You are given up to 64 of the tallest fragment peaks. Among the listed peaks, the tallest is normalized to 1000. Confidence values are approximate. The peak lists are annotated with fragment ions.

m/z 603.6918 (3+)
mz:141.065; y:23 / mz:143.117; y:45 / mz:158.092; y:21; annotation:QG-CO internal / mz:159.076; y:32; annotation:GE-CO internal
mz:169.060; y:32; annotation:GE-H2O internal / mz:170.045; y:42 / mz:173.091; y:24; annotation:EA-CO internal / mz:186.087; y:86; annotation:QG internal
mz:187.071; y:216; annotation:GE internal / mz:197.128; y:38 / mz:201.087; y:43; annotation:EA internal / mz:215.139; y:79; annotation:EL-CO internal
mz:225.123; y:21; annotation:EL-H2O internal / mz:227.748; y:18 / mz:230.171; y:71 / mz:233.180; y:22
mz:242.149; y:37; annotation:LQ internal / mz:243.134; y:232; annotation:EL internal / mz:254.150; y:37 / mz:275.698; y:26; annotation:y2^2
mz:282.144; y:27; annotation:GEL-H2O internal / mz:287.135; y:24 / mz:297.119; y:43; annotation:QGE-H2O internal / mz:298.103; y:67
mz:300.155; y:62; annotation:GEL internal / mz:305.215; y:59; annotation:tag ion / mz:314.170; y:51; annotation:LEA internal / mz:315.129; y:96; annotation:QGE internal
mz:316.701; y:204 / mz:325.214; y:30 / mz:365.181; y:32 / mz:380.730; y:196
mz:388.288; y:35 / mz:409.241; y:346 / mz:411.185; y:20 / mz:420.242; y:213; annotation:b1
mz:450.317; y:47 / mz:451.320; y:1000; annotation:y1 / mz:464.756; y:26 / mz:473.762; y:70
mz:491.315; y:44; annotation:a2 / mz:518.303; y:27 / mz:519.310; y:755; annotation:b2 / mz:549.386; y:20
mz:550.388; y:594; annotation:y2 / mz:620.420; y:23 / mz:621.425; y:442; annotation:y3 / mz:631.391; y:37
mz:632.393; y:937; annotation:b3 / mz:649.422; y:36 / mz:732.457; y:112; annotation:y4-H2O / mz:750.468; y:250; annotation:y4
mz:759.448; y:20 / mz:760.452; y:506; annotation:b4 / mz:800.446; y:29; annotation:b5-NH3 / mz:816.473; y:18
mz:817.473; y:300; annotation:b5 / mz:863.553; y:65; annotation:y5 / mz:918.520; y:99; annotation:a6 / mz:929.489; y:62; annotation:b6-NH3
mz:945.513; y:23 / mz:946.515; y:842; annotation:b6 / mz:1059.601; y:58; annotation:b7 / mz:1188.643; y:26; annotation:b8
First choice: (tmtpro)-DVLQGELEAVK(tmtpro)
Estimated confidence: 0.99
Theoretical neutral mass: 1808.0541 Da
Intensity explained: 82%
Cleavages seen: 10 of 10
From protein: C-Jun-amino-terminal kinase-interacting protein 4 (SPAG9, O60271)
Taxon: Homo sapiens
Precursor neutral mass: 1808.054 Da
Order not fixed by the main ion series: none

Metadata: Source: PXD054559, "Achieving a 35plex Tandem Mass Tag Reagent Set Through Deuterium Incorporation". The sample derives from Homo sapiens. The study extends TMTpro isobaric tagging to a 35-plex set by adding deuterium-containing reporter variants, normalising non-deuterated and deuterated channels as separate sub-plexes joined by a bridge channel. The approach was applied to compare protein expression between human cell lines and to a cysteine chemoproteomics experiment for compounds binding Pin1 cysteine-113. Proteolysis: trypsin. The experiment used HCD for fragmentation.